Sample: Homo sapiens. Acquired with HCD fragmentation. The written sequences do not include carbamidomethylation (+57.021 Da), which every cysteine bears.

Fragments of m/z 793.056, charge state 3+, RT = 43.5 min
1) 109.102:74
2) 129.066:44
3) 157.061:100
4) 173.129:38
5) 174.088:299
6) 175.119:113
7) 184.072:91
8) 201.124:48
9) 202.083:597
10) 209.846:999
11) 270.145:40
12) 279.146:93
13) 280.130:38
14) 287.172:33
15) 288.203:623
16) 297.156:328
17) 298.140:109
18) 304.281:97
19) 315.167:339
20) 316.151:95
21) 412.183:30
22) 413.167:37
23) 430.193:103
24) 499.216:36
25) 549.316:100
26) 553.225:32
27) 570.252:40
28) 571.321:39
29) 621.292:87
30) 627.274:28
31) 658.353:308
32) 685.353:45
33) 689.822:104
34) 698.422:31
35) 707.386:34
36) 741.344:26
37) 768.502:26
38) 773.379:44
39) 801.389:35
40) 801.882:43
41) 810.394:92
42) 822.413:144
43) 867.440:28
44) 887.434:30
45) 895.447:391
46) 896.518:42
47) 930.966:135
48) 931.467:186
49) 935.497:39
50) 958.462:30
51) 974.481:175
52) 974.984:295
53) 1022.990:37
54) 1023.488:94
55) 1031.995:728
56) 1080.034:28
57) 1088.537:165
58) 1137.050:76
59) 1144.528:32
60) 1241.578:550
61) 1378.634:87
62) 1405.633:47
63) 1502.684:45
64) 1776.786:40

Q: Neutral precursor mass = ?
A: 2376.146 Da, the result of (m/z minus 1.00728) times 3.

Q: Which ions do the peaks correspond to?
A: 129.066 int. AG, 173.129 int. SI-CO, 174.088 a2, 175.119 y1, 184.072 b2-H2O, 201.124 int. SI, 202.083 b2, 287.172 a3, 288.203 y2, 297.156 b3-H2O, 298.140 b3-NH3, 315.167 b3, 316.151 int. SID, 412.183 b4-H2O, 413.167 b4-NH3, 430.193 b4, 499.216 b5-H2O, 570.252 b6-H2O, 571.321 y5, 621.292 y12(2+), 627.274 b7-H2O, 658.353 y6, 689.822 y13(2+), 741.344 b8-NH3, 773.379 y7, 801.389 y15-H2O(2+), 801.882 y15-NH3(2+), 810.394 y15(2+), 895.447 y17(2+), 930.966 y18(2+), 931.467 y18(2+) M+1, 958.462 y9, 974.481 y19(2+), 974.984 y19(2+) M+1, 1022.990 y20-H2O(2+), 1023.488 y20-NH3(2+), 1031.995 y20(2+), 1088.537 y21(2+), 1144.528 y11, 1241.578 y12, 1378.634 y13

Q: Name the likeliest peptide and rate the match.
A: NSIDSAGIQLHPGENADSPADIR
Match confidence: 99%

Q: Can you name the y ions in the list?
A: y1, y2, y5, y6, y7, y9, y11, y12, y13, y15, y17, y18, y19, y20 and y21.